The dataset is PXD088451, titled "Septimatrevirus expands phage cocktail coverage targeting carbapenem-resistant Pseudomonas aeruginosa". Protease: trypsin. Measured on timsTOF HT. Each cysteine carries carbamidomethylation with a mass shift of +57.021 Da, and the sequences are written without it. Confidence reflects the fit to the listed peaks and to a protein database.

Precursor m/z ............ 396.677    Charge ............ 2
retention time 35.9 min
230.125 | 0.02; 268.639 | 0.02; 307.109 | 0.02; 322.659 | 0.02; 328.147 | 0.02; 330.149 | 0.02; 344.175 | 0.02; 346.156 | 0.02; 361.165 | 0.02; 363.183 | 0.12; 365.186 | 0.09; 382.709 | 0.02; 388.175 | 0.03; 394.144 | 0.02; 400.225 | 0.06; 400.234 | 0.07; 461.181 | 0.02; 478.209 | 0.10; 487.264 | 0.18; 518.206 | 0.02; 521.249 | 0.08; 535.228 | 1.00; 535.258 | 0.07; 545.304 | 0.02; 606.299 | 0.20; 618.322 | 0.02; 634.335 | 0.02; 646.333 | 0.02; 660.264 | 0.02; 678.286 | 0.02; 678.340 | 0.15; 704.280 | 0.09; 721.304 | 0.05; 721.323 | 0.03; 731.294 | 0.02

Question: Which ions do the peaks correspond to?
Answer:
mz,ion
363.18,y3 +GMR
478.21,y4 +D
535.23,y5 +G
721.30,y6 +W
361.17,y6²⁺
346.16,y3-NH3
461.18,y4-NH3
518.21,y5-NH3
704.28,y6-NH3
230.13,a2

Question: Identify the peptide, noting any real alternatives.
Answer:
1) AWGDGMR (0.99)

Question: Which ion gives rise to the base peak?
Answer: The ion at m/z 535.228 is y5, corresponding to the last 5 residues (GDGMR), charge 1+.

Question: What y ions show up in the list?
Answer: y3, y4, y5 and y6.

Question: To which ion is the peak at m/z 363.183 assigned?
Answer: What appears at m/z 363.183 is y3, namely the last 3 residues (GMR), charge 1+.

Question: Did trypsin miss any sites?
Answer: None.